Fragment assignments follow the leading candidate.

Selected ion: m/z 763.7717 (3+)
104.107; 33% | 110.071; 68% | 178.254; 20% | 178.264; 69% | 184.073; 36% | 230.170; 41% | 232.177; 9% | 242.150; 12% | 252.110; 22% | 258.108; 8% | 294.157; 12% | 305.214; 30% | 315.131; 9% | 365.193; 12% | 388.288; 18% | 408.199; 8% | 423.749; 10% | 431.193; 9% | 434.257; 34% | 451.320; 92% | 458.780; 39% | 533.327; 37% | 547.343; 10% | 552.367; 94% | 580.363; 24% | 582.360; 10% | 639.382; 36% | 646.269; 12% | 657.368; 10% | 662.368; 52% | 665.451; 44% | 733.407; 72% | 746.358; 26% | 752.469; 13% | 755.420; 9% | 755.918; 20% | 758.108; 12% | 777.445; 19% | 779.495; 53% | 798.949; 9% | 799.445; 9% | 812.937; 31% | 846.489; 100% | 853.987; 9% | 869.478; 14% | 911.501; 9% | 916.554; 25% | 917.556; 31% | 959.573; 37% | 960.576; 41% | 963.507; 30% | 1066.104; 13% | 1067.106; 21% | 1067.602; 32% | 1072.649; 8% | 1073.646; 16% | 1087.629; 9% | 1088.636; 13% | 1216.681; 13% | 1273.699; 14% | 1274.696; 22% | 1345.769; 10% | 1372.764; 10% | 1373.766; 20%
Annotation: immonium H 110.071; IQ internal 242.150; HN internal 252.110; QE internal 258.108; GVH internal 294.157; intact tag 305.214; QEG internal 315.131; HNI internal 365.193; GVHN internal 408.199; b1 434.257; y1 451.320; y5²⁺ 458.780; b2 547.343; y2 552.367; b3 662.368; y3 665.451; b4 733.407; b11²⁺ 755.420; b11²⁺ iso1 755.918; y4 779.495; b5 846.489; y5 916.554; y5 iso1 917.556; b6 959.573; b6 iso1 960.576; y7 1072.649; y7 iso1 1073.646; b7 1087.629; b7 iso1 1088.636; b8 1216.681; b9 1273.699; b9 iso1 1274.696; b10 1372.764; b10 iso1 1373.766
Suggested sequence: (tmtpro)-ELDAIIQEGVHNITK(tmtpro) selected as M+1, probability 0.65 / (tmtpro)-ELDAIIQ(deam)EGVHNITK(tmtpro), probability 0.10 / none of these, probability 0.25
Either deamidation, or the instrument picked a heavier isotope.
Measured neutral mass: 2288.293 Da (M+1 peak)

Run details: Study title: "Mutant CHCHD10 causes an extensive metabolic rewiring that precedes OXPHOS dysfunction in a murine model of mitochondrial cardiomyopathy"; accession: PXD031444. Organism: Mus musculus. Sample conditions: material: heart. Protease for the digest: trypsin. Recorded with HCD fragmentation (instrument: Orbitrap Fusion Lumos).